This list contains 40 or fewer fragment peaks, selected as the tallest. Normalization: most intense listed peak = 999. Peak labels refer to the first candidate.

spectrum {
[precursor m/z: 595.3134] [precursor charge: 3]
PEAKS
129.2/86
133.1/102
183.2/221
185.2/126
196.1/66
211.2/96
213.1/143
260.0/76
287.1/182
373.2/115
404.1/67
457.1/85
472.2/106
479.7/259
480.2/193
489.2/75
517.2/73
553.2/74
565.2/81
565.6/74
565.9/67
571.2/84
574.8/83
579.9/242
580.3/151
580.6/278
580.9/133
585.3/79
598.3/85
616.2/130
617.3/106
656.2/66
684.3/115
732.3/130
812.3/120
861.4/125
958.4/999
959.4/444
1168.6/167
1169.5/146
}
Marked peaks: 287.1 is b3-H2O+ | 404.1 is b4+ | 479.7 is y8++ | 489.2 is a5+ | 517.2 is b5+ | 585.3 is y10++ | 598.3 is b6-H2O+ | 616.2 is b6+ | 617.3 is y5+ | 732.3 is y6+ | 861.4 is y7+ | 958.4 is y8+ | 959.4 is y8+ iso1 | 1168.6 is y10+ | 1169.5 is y10+ iso1
Possible sequences:
1. GSC(cam)VLVPIPEDDNLKK, probability 0.90
Calculated mass: 1782.9186 Da; Error: -0.1 ppm; Bond coverage: 7 of 15; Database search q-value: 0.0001; Order taken from the database: G1-V4, P7-I8, D12-K16

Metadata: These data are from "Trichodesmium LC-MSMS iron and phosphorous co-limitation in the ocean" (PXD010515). Derived from Trichodesmium erythraeum IMS101. Sample conditions: strain: IMS101. Digestion was done with trypsin. Run on Orbitrap Fusion. The fragment scans are low resolution (about ±0.5 m/z).